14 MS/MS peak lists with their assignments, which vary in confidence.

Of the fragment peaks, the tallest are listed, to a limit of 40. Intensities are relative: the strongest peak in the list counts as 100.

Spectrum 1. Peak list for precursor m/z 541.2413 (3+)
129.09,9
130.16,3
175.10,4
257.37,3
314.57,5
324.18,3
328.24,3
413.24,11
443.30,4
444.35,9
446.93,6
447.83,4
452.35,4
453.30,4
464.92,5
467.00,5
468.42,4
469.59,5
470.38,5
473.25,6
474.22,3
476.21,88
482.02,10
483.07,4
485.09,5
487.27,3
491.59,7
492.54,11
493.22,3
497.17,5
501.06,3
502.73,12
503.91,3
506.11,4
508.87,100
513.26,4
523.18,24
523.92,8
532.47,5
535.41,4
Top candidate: unassigned

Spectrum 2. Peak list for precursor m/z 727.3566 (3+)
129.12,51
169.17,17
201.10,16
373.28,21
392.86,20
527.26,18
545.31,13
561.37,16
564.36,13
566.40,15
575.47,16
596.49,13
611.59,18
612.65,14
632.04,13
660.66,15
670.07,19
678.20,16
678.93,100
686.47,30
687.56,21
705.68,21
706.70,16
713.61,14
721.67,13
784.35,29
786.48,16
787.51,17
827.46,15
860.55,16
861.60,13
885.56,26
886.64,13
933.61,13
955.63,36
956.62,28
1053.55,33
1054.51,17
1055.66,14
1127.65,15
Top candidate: no reliable match

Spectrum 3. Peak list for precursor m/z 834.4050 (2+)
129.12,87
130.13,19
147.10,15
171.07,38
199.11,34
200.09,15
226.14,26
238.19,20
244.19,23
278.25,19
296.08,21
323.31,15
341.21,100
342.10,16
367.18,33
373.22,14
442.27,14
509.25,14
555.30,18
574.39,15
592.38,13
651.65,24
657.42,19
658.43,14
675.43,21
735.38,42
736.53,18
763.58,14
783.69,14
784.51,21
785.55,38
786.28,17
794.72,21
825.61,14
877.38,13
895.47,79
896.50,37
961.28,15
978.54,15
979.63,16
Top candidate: TPPAPKT[+79.9663]PPSSGEPPK, 98%
Peak assignments: {"y_1-H2O": 129.12, "y_1": 147.10, "a_2": 171.07, "b_2": 199.11, "y_2-H2O": 226.14, "y_2": 244.19, "b_3-H2O": 278.25, "b_3": 296.08, "y_3": 341.21, "b_4": 367.18, "y_5-H2O": 509.25, "b_6-H2O": 574.39, "b_6": 592.38, "b_7-H3PO4": 675.43, "y_14^2+": 735.38, "precursor-H3PO4^2+": 785.55, "precursor-H2O^2+": 825.61, "y_9": 895.47, "y_9 isotope": 896.50, "y_10-H3PO4": 978.54}

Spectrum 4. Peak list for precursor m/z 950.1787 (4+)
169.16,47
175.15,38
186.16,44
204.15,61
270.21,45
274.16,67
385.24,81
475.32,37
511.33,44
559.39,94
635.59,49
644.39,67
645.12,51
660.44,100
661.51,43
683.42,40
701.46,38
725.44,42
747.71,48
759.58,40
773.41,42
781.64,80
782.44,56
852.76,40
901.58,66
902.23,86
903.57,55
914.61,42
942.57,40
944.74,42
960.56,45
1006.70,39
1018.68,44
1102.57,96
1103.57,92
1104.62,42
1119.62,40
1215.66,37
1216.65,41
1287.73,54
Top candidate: no peptide assigned

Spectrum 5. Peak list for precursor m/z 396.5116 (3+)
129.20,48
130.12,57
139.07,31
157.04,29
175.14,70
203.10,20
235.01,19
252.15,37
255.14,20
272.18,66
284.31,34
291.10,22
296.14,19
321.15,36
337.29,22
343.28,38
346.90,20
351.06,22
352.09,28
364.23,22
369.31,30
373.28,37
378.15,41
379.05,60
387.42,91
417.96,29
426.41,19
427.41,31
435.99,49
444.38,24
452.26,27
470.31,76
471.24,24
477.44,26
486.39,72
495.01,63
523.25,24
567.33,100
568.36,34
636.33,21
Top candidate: TTNHS[+79.9663]PPTPR, 98%
Peak assignments: {"y_1-H2O": 157.04, "y_1": 175.14, "b_2": 203.10, "y_2-NH3": 255.14, "y_2": 272.18, "y_5^2+": 284.31, "precursor-H3PO4^3+": 364.23, "y_3": 373.28, "y_8-H3PO4^2+": 444.38, "y_4-H2O": 452.26, "y_4": 470.31, "y_4 isotope": 471.24, "b_5-H3PO4": 523.25, "y_5": 567.33, "y_5 isotope": 568.36, "y_6-H3PO4": 636.33}

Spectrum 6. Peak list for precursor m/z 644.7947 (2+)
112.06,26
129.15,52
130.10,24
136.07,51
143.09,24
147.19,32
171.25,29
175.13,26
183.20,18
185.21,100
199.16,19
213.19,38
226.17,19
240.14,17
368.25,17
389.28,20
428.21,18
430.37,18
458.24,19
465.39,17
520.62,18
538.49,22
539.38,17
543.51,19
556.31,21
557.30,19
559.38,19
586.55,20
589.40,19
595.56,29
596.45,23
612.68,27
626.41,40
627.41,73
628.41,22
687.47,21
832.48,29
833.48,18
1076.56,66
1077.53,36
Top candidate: LVDEYS[+79.9663]LNAGK, 50%; else LVDEY[+79.9663]SLNAGK, 45%
Peak assignments, taking the likeliest candidate: {"y_1-H2O": 129.15, "Imm-Y": 136.07, "y_1": 147.19, "a_2": 185.21, "b_2": 213.19, "y_4": 389.28, "y_7": 832.48, "y_7 isotope": 833.48, "y_9": 1076.56, "y_9 isotope": 1077.53}

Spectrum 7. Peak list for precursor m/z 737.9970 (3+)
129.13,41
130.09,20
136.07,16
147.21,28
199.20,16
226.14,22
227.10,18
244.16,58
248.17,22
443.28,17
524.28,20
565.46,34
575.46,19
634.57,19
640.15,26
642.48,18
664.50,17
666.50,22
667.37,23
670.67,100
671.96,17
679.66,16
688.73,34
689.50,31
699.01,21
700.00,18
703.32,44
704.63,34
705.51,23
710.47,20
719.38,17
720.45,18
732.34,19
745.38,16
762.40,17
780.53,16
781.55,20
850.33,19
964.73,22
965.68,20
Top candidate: no reliable match

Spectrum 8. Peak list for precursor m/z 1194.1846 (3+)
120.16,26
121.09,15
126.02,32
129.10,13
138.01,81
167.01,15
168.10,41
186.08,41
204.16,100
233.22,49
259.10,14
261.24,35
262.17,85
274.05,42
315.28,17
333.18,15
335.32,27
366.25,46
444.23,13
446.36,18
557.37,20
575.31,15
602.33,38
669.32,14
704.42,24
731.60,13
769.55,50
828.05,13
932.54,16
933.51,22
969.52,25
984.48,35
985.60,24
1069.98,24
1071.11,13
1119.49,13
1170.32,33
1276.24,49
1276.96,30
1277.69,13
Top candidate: unidentified

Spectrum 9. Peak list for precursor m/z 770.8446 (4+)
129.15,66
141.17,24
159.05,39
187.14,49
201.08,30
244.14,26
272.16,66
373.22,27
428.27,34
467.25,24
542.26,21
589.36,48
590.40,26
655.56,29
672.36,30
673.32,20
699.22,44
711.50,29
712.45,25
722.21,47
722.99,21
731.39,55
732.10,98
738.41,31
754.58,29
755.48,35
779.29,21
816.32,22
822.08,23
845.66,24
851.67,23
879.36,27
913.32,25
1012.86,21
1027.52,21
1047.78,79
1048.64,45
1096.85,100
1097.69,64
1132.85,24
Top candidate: no confident match

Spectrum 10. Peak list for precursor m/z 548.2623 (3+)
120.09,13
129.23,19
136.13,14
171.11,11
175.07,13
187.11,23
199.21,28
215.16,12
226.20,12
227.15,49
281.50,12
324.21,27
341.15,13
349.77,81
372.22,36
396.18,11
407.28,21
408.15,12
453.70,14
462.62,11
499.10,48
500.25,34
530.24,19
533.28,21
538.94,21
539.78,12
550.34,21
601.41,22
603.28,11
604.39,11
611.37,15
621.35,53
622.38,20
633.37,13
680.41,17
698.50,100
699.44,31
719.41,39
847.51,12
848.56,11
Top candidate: no reliable match

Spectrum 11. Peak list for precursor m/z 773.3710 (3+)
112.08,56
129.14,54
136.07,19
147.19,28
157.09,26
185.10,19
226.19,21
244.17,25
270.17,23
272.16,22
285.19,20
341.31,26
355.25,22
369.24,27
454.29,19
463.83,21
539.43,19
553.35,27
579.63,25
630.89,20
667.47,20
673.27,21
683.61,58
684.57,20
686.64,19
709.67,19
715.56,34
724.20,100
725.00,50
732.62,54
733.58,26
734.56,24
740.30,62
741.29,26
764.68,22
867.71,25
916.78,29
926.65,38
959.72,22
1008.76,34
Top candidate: no confident match

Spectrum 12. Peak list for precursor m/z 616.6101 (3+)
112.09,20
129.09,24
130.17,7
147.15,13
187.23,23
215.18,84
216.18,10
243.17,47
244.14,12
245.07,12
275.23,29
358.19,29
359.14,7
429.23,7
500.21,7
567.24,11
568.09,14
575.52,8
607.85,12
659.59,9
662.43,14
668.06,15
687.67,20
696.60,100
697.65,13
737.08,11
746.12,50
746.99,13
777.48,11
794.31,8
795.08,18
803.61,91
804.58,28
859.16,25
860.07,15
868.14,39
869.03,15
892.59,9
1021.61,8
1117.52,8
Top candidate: no peptide assigned

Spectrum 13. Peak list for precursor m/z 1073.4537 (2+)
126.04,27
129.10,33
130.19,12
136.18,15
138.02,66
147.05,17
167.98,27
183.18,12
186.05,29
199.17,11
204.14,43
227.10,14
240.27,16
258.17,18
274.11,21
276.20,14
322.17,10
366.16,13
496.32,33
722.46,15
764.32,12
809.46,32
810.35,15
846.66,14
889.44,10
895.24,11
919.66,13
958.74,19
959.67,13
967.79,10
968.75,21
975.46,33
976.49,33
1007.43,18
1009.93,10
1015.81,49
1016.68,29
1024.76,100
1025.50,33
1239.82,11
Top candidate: none found

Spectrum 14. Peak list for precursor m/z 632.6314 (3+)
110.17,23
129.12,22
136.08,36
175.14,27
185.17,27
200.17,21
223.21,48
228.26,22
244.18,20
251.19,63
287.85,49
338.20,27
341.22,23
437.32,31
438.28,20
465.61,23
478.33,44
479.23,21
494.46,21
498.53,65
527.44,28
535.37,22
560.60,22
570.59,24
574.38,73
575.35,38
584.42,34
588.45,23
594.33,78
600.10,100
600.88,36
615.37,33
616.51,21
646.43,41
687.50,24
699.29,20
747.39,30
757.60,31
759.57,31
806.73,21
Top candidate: HLNLAENSS[+79.9663]YIHVYR, 55%; else HLNLAENS[+79.9663]SYIHVYR, 35%; else HLNLAENSSY[+79.9663]IHVYR, 5%
Peak assignments, taking the likeliest candidate: {"Imm-H": 110.17, "Imm-Y": 136.08, "y_1": 175.14, "a_2": 223.21, "b_2": 251.19, "y_4^2+": 287.85, "y_2": 338.20, "y_3": 437.32, "b_4": 478.33, "y_4": 574.38, "precursor-H3PO4^3+": 600.10, "y_5": 687.50}

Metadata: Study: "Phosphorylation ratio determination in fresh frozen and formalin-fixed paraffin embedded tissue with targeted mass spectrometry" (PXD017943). Taxonomy: Homo sapiens. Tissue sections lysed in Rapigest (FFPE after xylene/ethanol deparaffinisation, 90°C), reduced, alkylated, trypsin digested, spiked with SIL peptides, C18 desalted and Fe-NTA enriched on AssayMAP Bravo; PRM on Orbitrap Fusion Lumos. The data come from Orbitrap Fusion Lumos. The fragment scans are low resolution (about ±0.5 m/z).